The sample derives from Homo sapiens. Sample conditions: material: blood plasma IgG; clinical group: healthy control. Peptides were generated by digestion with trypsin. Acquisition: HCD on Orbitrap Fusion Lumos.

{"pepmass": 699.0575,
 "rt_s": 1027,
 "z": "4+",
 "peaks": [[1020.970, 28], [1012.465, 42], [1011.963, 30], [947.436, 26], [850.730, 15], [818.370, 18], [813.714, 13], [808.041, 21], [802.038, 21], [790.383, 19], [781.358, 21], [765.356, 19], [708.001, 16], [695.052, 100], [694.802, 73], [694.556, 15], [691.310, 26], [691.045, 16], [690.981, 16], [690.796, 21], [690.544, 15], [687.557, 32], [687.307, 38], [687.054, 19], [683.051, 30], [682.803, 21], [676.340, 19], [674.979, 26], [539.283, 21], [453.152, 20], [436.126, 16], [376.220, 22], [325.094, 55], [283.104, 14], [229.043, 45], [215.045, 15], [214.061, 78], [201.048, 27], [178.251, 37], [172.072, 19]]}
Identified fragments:
y3: 376.220
y4: 539.283
y5: 676.340
y6: 790.383
parent-H2O++++: 694.556
parent-NH3++++: 694.802
parent-NH3++++ 13C: 695.052
Best match: WQEGNVFSC[Trioxidation]SVMHEALHNHYTQK (long shot, 30%); other (likely, 70%)
Precursor neutral mass: 2792.201 Da